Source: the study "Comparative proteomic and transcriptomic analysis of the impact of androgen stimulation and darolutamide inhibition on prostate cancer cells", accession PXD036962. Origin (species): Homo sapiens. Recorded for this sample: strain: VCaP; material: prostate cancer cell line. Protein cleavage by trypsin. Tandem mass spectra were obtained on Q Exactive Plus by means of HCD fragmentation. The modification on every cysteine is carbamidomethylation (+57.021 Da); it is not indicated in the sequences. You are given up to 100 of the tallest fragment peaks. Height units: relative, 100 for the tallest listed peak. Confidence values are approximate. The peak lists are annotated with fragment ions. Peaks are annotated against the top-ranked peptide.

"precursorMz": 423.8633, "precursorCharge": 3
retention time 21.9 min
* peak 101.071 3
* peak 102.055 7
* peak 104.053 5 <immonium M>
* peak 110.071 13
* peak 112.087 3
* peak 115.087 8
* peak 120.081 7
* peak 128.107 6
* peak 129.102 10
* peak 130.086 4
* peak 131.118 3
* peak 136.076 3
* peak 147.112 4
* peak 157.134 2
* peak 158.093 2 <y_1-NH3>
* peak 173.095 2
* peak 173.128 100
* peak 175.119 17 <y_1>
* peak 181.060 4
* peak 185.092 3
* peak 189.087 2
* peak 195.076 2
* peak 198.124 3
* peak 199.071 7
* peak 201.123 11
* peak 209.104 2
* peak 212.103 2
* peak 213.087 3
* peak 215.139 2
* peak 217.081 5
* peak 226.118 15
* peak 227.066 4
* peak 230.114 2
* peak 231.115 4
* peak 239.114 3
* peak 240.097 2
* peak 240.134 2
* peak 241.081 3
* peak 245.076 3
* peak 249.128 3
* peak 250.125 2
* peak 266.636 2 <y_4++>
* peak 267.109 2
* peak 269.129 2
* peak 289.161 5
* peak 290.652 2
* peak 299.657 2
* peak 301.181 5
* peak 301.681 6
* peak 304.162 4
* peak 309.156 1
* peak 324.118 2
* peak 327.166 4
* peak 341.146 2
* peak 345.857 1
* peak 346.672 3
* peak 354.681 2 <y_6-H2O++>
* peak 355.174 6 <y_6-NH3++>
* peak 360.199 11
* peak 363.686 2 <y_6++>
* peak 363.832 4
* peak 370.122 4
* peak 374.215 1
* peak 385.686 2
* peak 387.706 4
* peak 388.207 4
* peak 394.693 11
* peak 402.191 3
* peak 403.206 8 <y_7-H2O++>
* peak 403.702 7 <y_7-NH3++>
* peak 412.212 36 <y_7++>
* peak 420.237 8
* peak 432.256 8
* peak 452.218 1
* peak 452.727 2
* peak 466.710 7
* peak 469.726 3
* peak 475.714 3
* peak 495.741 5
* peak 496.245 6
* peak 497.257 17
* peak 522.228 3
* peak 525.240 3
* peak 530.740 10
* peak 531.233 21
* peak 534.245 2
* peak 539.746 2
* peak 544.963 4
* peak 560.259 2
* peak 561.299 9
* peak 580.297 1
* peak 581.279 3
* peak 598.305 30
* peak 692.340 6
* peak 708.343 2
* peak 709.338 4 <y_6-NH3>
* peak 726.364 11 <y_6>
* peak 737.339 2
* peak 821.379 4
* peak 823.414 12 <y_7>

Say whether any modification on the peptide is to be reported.
None.

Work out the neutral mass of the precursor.
By the relation M = (m/z − 1.00728) × 3, M is 1268.568 Da.

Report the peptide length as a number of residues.
11 residues in total.

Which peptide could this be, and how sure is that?
MEGEPPPVEER [0.95]

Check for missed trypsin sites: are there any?
Missed sites: 0.

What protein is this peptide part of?
U11/U12 small nuclear ribonucleoprotein 48 kDa protein (SNRNP48, Q6IEG0), residues 1 to 11.

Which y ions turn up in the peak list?
y1, y4, y6 and y7.